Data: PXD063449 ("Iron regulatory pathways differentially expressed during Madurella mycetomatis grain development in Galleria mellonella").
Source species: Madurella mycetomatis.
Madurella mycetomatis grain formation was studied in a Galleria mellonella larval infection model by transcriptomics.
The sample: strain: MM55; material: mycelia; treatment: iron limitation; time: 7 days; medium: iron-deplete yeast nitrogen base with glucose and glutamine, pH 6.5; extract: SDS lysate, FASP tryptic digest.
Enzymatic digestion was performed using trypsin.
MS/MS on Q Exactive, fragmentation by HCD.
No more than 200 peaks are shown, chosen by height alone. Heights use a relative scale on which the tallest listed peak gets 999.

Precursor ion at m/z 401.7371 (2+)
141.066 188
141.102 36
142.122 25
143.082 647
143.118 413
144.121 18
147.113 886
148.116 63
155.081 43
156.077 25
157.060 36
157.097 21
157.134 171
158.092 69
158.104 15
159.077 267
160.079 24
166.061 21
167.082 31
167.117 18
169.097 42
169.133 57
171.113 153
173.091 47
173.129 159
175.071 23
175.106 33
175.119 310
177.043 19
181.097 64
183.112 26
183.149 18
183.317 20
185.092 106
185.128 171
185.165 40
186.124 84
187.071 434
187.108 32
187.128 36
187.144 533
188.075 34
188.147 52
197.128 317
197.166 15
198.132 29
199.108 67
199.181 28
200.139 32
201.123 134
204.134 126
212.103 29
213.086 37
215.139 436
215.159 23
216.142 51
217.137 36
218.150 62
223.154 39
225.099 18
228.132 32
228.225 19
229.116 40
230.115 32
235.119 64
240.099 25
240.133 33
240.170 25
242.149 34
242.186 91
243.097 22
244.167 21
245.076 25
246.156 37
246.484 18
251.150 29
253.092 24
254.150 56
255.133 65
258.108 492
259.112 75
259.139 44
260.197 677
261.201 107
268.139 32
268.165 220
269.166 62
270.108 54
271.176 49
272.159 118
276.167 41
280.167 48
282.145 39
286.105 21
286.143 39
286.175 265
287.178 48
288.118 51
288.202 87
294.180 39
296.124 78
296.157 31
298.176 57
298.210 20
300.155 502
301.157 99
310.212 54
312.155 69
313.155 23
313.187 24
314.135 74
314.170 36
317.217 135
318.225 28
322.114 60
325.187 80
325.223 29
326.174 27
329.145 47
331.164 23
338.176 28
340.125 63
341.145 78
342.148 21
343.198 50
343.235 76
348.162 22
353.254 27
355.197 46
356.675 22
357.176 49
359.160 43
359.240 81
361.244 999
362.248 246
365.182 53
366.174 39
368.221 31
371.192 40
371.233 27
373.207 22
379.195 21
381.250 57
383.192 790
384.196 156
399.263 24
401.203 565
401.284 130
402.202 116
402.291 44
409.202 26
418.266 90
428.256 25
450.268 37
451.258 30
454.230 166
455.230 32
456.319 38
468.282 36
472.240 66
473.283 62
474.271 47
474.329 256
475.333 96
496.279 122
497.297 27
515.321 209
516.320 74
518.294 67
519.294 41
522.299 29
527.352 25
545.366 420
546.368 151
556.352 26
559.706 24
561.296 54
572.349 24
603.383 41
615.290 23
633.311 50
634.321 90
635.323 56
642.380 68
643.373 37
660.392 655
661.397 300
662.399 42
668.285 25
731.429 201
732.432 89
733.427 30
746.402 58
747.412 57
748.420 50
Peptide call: AADAITLK (confidence 0.99)
Mods: none | Monoisotopic mass: 801.4596 Da | Mass error: +0.0 ppm | Explained intensity: 43% | Backbone bonds with an ion: 7 of 7 | From protein: Transaldolase (MMYC01_207653, A0A175VW03) | Location: 311-318 | Peptide ends: one end was not made by the enzyme
Interpreted peaks: y1 at 147.113 | y2 at 260.197 | y3 at 361.244 | y4 at 474.329 | y5 at 545.366 | y6 at 660.392 | y7 at 731.429 | b2 at 143.082 | b3 at 258.108 | b4 at 329.145 | y2-H2O at 242.186 | y3-H2O at 343.235 | y4-H2O at 456.319 | y5-H2O at 527.352 | y6-H2O at 642.380 | b3-H2O at 240.099 | a3 at 230.115 | internal AIT-H2O at 268.165 | internal AIT at 286.175 | internal DAI at 300.155 | internal ADAI at 371.192 | internal AITL at 399.263 | internal DAIT at 401.203 | y1+i at 148.116 | b3+i at 259.112 | y2+i at 261.201 | internal AIT-H2O+i at 269.166 | internal AIT+i at 287.178 | internal DAI+i at 301.157 | y3+i at 362.248 | y4+i at 475.333 | y5+i at 546.368 | y6+i at 661.397 | y6+2i at 662.399 | y7+i at 732.432